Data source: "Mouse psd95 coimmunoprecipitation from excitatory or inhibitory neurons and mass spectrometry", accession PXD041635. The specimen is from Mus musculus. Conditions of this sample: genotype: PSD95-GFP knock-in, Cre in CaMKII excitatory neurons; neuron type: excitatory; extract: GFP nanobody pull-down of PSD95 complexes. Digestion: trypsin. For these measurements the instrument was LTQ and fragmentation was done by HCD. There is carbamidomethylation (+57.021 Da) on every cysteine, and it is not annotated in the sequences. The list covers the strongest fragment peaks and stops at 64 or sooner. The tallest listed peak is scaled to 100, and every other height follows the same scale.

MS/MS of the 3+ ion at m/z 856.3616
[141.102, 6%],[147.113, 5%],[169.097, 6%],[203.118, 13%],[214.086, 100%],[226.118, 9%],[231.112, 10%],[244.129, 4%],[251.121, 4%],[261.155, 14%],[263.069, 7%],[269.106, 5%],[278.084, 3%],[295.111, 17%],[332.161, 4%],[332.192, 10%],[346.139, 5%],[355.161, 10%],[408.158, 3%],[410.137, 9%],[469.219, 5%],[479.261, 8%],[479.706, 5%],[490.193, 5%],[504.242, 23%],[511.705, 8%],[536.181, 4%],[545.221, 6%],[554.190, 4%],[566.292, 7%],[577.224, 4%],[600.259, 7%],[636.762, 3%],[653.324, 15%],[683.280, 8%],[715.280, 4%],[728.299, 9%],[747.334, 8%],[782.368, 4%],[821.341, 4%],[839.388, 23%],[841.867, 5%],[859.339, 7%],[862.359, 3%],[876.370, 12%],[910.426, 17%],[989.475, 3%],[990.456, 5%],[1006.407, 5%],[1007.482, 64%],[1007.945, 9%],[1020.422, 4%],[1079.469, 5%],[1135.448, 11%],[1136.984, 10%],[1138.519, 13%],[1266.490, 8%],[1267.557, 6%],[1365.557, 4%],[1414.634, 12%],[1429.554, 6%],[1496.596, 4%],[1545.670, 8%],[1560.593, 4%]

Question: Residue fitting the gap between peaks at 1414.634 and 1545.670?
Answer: The gap is 131.036, which matches methionine (M), residue mass 131.040.

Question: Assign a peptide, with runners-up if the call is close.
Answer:
  FM[+15.9949]DGSPYAHMFEMPAGESSFANK: 0.99

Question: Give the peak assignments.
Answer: 1007.48 = y10, 839.39 = y8, 504.24 = y10²⁺, 910.43 = y9, 295.11 = b2, 653.32 = y6, 261.16 = y2, 1138.52 = y11, 1414.63 = y13, 332.19 = y3, 355.16 = internal-PAGE, 231.11 = b2-CH4SO, 1136.98 = y21²⁺, 410.14 = b3, 226.12 = internal-PAG, 511.71 = b9²⁺, 479.26 = y4, 1545.67 = y14, 566.29 = y5, 263.07 = internal-M[+15.9949]D, 600.26 = internal-PYAHM, 1267.56 = y12, 545.22 = internal-HMFE, 1429.55 = b12, 169.10 = internal-PA, 141.10 = internal-PA-CO, 841.87 = y15²⁺, 990.46 = y10-NH3, 490.19 = b5-CH4SO, 269.11 = internal-HM, 469.22 = internal-PYAH, 346.14 = b3-CH4SO, 1079.47 = y20²⁺, 147.11 = y1, 1560.59 = b13, 244.13 = y2-NH3, 554.19 = b5, 715.28 = b12²⁺, 577.22 = b10²⁺, 536.18 = b5-H2O, 1365.56 = b12-CH4SO, 782.37 = y7, 821.34 = b8-CH4SO, 332.16 = internal-PYA, 1496.60 = b13-CH4SO, 408.16 = internal-MFE, 989.48 = y10-H2O